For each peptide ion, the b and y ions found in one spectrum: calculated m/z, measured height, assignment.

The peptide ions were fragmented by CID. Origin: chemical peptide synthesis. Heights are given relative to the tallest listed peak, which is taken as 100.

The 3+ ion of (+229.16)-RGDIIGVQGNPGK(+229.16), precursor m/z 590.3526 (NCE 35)
m/z 265.679, ab 20, assignment y3 2+; m/z 279.664, ab 15, assignment b3 2+; m/z 322.700, ab 2, assignment y4 2+; m/z 336.206, ab 2, assignment b4 2+; m/z 376.276, ab 10, assignment y1;
m/z 386.271, ab 1, assignment b1; m/z 392.748, ab 5, assignment b5 2+; m/z 415.240, ab 2, assignment y6 2+; m/z 421.258, ab 10, assignment b6 2+; m/z 433.297, ab 17, assignment y2;
m/z 470.793, ab 18, assignment b7 2+; m/z 530.350, ab 100, assignment y3; m/z 534.822, ab 52, assignment b8 2+; m/z 549.827, ab 2, assignment y9 2+; m/z 558.320, ab 4, assignment b3;
m/z 563.333, ab 24, assignment b9 2+; m/z 606.369, ab 16, assignment y10 2+; m/z 620.354, ab 97, assignment b10 2+; m/z 644.393, ab 9, assignment y4; m/z 668.880, ab 6, assignment b11 2+;
m/z 671.404, ab 2, assignment b4; m/z 697.391, ab 4, assignment b12 2+; m/z 701.414, ab 25, assignment y5; m/z 784.488, ab 6, assignment b5; m/z 829.473, ab 5, assignment y6;
m/z 841.509, ab 6, assignment b6; m/z 940.578, ab 11, assignment b7; m/z 985.563, ab 2, assignment y8; m/z 1068.636, ab 4, assignment b8; m/z 1125.658, ab 3, assignment b9;
m/z 1211.731, ab 4, assignment y10; m/z 1239.701, ab 8, assignment b10

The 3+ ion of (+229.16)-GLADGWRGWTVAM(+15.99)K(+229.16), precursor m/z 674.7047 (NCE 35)
m/z 493.274, ab 11, assignment b7 2+; m/z 586.340, ab 89, assignment b4; m/z 594.348, ab 11, assignment y3; m/z 643.361, ab 11, assignment b5; m/z 718.887, ab 100, assignment y10 2+

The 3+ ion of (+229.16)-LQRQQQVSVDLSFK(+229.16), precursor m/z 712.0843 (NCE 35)
m/z 314.211, ab 5, assignment b3 2+; m/z 343.254, ab 7, assignment b1; m/z 376.276, ab 25, assignment y1; m/z 378.240, ab 5, assignment b4 2+; m/z 442.269, ab 10, assignment b5 2+;
m/z 471.313, ab 8, assignment b2; m/z 506.298, ab 59, assignment b6 2+; m/z 523.344, ab 46, assignment y2; m/z 555.833, ab 60, assignment b7 2+; m/z 599.349, ab 74, assignment b8 2+;
m/z 610.376, ab 83, assignment y3; m/z 626.361, ab 4, assignment y9 2+; m/z 627.414, ab 7, assignment b3; m/z 648.883, ab 42, assignment b9 2+; m/z 690.390, ab 9, assignment y10 2+;
m/z 723.460, ab 100, assignment y4; m/z 754.420, ab 4, assignment y11 2+; m/z 755.473, ab 3, assignment b4; m/z 762.938, ab 58, assignment b11 2+; m/z 806.454, ab 43, assignment b12 2+;
m/z 832.470, ab 3, assignment y12 2+; m/z 838.487, ab 52, assignment y5; m/z 879.989, ab 4, assignment b13 2+; m/z 883.531, ab 6, assignment b5; m/z 896.499, ab 13, assignment y13 2+;
m/z 937.556, ab 14, assignment y6; m/z 1011.590, ab 5, assignment b6; m/z 1024.588, ab 31, assignment y7; m/z 1110.658, ab 6, assignment b7; m/z 1123.656, ab 8, assignment y8;
m/z 1197.690, ab 3, assignment b8; m/z 1251.715, ab 1, assignment y9; m/z 1296.759, ab 4, assignment b9; m/z 1411.786, ab 7, assignment b10; m/z 1524.870, ab 2, assignment b11;
m/z 1611.902, ab 1, assignment b12